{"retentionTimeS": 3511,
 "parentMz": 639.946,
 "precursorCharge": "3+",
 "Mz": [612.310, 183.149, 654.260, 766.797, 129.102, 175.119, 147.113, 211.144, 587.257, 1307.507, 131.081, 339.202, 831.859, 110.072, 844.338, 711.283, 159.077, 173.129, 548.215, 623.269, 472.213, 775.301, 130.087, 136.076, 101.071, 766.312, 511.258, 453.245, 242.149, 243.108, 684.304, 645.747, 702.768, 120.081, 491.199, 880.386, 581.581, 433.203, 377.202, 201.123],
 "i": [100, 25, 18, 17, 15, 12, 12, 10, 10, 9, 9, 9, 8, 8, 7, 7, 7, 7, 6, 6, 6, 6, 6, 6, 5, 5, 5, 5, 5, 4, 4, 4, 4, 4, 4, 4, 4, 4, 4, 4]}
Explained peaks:
  147.113 y1 +K
  377.202 y3 +TE
  684.304 y5 +FC[Carbamidomethyl]
  844.338 y6 +C[Carbamidomethyl]
  491.199 y7^2+ +H
  548.215 y8^2+ +N
  1307.507 y10 +PD
  654.260 y10^2+
  711.283 y11^2+ +N
  775.301 y12^2+ +Q
  831.859 y13^2+ +L
  880.386 y14^2+ +P
  587.257 y14^3+
  159.077 b2 +AS
  129.102 y1-H2O
  130.087 y1-NH3
  645.747 y10-NH3^2+
  702.768 y11-NH3^2+
  766.312 y12-H2O^2+
  766.797 y12-NH3^2+
  131.081 a2
  339.202 int. PLQ
  453.245 int. PLQN
  101.071 Imm-Q
  110.072 Imm-H
  120.081 Imm-F
What it could be:
1. ASPLQNPDNHC[Carbamidomethyl]FC[Carbamidomethyl]TEK	confident
Matched intensity: 50%
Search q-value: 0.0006
Protein: Platelet glycoprotein 4 (Cd36, Q08857)
Protein's organism: Mus musculus
Cleavage: one end was not made by the enzyme

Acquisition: Sample: Mus musculus. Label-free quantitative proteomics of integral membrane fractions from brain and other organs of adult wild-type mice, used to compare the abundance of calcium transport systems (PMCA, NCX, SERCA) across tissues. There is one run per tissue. Sample conditions: genotype: wild type; material: spleen; extract: integral membrane fraction (carbonate-extracted); time: adult. The proteins were cleaved with trypsin.